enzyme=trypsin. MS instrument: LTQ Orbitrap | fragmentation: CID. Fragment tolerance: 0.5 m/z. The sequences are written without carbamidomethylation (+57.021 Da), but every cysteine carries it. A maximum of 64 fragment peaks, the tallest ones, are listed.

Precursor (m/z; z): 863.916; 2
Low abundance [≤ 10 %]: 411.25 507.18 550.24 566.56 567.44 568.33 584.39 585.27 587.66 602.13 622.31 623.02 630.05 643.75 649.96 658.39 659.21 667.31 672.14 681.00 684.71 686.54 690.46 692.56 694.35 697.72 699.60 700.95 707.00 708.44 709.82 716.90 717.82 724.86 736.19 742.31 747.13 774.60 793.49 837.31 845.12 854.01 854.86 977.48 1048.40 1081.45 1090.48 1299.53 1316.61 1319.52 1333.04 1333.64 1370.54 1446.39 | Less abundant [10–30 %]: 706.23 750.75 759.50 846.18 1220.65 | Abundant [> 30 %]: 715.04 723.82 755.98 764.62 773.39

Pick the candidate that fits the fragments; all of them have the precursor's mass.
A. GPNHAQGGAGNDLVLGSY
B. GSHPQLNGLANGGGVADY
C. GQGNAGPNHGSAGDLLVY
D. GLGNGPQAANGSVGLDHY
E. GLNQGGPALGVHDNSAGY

Answer: C (GQGNAGPNHGSAGDLLVY). b and y ions that find a matching peak: 2 for A, 4 for B, 15 for C, 2 for D and 2 for E.

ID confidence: near certain, 99%
Peak assignments: {"b(17)-H2O²⁺": 764.62, "b(17)²⁺": 773.39, "b(16)-H2O²⁺": 715.04, "b(16)²⁺": 723.82, "y(7)": 750.75, "b(14)": 1220.65, "b(15)-H2O²⁺": 658.39, "b(15)": 1333.64, "b(12)": 1048.40, "b(11)": 977.48, "b(5)-NH3": 411.25, "b(15)-NH3": 1316.61, "y(5)": 622.31, "y(8)": 837.31}